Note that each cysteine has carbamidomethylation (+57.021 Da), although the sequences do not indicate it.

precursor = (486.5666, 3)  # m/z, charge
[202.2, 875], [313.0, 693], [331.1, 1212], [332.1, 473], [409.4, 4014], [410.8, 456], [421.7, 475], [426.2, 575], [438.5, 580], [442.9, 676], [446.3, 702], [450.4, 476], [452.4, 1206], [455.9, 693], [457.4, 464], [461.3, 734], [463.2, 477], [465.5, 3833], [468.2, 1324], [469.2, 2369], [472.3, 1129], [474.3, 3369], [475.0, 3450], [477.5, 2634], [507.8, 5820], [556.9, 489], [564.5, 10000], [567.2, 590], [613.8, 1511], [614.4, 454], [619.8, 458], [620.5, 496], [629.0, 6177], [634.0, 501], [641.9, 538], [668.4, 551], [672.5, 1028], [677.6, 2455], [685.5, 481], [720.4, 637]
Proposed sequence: NSELACVSIHGDR
Match probability: 99%
Modified residues: only the fixed ones
Formula: C58H96N20O22S
Monoisotopic mass: 1456.6729 Da
Error: +3.5 ppm
Explained intensity: 41%
Cleavages seen: 5 of 12
Taxon: Trypanosoma brucei
Order not shown by the fragments: C6-R13
Annotation:
y_8(2+): 472.3
y_9(2+): 507.8
y_10(2+): 564.5
y_11(2+): 629.0
y_12(2+): 672.5
b_2: 202.2
b_3: 331.1
b_4-H2O: 426.2

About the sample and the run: Derived from Trypanosoma brucei. The digestion used trypsin. Measured on LTQ Orbitrap (CID). Fragment masses are of low resolution, good to about 0.5 m/z.